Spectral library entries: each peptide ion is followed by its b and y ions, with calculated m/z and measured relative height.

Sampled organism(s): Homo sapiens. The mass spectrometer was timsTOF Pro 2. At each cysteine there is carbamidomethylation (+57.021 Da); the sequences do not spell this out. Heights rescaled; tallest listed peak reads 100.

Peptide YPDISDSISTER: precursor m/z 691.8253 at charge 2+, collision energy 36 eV
> 261.12, 40 <b2>
> 376.15, 26 <b3>
> 405.21, 24 <y3>
> 489.23, 45 <b4>
> 492.24, 17 <y4>
> 576.27, 22 <b5>
> 605.33, 25 <y5>
> 691.29, 59 <b6>
> 692.36, 43 <y6>
> 778.33, 36 <b7>
> 807.38, 64 <y7>
> 894.42, 100 <y8>
> 978.44, 37 <b9>
> 1007.50, 25 <y9>
> 1122.53, 49 <y10>
> 1219.58, 13 <y11>

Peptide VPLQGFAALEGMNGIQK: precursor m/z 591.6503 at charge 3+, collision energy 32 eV
> 388.26, 25 <y3>
> 445.28, 26 <y4>
> 495.26, 26 <y9^2>
> 530.78, 32 <y10^2>
> 559.32, 26 <y5>
> 642.36, 23 <b6>
> 690.36, 9 <y6>
> 713.40, 35 <b7>
> 747.38, 100 <y7>
> 784.44, 30 <b8>
> 876.42, 12 <y8>
> 897.52, 23 <b9>
> 1083.58, 18 <b11>

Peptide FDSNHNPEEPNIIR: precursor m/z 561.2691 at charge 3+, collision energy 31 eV
> 263.10, 28 <b2>
> 288.20, 34 <y2>
> 306.70, 34 <y5^2>
> 401.29, 38 <y3>
> 471.19, 27 <b8^2>
> 484.26, 34 <y8^2>
> 515.33, 25 <y4>
> 535.71, 35 <b9^2>
> 601.24, 13 <b5>
> 609.81, 33 <y10^2>
> 612.38, 100 <y5>
> 710.35, 29 <y12^2>
> 715.28, 24 <b6>
> 741.43, 52 <y6>
> 767.87, 48 <y13^2>
> 870.47, 24 <y7>
> 941.37, 20 <b8>
> 967.52, 18 <y8>
> 1070.42, 12 <b9>
> 1081.56, 24 <y9>

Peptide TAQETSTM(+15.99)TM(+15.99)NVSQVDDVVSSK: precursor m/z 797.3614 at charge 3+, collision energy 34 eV
> 234.14, 66 <y2>
> 301.15, 41 <b3>
> 321.18, 35 <y3>
> 375.19, 69 <y7^2>
> 420.25, 67 <y4>
> 430.19, 22 <b4>
> 488.75, 47 <y9^2>
> 519.31, 27 <y5>
> 531.24, 38 <b5>
> 532.27, 43 <y10^2>
> 581.80, 24 <y11^2>
> 618.27, 36 <b6>
> 634.34, 32 <y6>
> 712.34, 63 <y13^2>
> 719.32, 41 <b7>
> 749.37, 100 <y7>
> 762.86, 54 <y14^2>
> 848.44, 14 <y8>
> 866.36, 25 <b8>
> 930.42, 30 <y17^2>
> 967.40, 52 <b9>
> 976.49, 54 <y9>
> 980.95, 42 <y18^2>
> 1045.47, 45 <y19^2>
> 1063.53, 48 <y10>
> 1109.50, 26 <y20^2>
> 1114.44, 27 <b10>
> 1145.01, 32 <y21^2>
> 1162.59, 20 <y11>
> 1228.48, 20 <b11>
> 1276.64, 8 <y12>
> 1327.55, 27 <b12>
> 1423.67, 16 <y13>

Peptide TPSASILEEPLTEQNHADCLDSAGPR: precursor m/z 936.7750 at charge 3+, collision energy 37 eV
> 357.18, 36 <b4>
> 444.21, 67 <b5>
> 557.29, 46 <b6>
> 599.77, 100 <y11^2>
> 602.29, 28 <y6>
> 670.38, 69 <b7>
> 799.42, 59 <b8>
> 835.86, 59 <y15^2>
> 940.93, 74 <y17^2>
> 1005.45, 99 <y18^2>
> 1061.47, 73 <y10>
> 1126.52, 69 <y20^2>
> 1183.06, 51 <y21^2>
> 1262.09, 39 <y23^2>

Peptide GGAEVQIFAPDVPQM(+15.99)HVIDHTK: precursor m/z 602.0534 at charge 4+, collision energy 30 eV
> 385.22, 85 <y3>
> 414.20, 76 <b5>
> 500.25, 100 <y4>
> 542.26, 61 <b6>
> 611.31, 66 <y10^2>
> 655.34, 81 <b7>
> 660.84, 82 <y11^2>
> 712.40, 70 <y6>
> 766.88, 94 <y13^2>
> 802.40, 73 <y14^2>
> 802.41, 48 <b8>
> 873.45, 36 <b9>
> 875.93, 89 <y15^2>
> 1124.55, 52 <y9>